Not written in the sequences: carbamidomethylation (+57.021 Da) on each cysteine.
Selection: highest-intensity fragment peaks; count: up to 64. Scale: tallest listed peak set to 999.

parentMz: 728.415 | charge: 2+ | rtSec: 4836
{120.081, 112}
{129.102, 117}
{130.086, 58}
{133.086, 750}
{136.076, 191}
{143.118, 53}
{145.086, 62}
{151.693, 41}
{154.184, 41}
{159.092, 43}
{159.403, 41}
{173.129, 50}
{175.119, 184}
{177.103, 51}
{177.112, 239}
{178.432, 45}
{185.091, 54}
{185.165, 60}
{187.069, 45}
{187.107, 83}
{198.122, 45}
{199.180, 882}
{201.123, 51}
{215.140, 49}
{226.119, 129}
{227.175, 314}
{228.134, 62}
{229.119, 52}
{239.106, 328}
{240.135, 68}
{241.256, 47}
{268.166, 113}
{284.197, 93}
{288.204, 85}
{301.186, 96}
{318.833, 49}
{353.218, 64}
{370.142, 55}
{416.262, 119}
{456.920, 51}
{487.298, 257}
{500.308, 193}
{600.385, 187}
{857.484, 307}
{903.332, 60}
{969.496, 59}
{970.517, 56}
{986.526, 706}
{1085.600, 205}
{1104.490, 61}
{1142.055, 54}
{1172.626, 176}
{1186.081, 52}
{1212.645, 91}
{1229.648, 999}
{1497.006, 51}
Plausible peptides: {"LIGSVEEQLAQLR": "99%"}
Modifications: none | Elemental formula: C63H110N18O21 | Bonds covered: 10 of 12 | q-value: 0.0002 | Precursor neutral mass: 1454.815 Da | Specificity: one end was not made by the enzyme
Marked peaks: {"y1": 175.12, "internal SV": 187.11, "a2": 199.18, "internal VE-CO": 201.12, "b2": 227.18, "internal VE": 229.12, "b3": 284.20, "y2": 288.20, "b4-H2O": 353.22, "y3": 416.26, "y4": 487.30, "y5": 600.39, "y7": 857.48, "y8-NH3": 969.50, "y8": 986.53, "y9": 1085.60, "y10": 1172.63, "y11": 1229.65}

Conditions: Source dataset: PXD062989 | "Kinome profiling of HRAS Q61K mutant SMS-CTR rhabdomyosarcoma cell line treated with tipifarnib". In terms of species, the sample is from Homo sapiens. Cell lysates (1 mg protein) enriched on multiplexed kinase inhibitor beads, eluted, reduced/alkylated, trypsin digested, C18 desalted; 120-min nanoLC gradient on 25 cm EASY-Spray C18, Orbitrap Exploris 480 DDA HCD. The sample: strain: SMS-CTR; material: rhabdomyosarcoma cell line; genotype: HRAS Q61K mutant; extract: multiplexed kinase inhibitor bead enrichment. Peptides were produced with trypsin as the protease. Fragmentation method: HCD.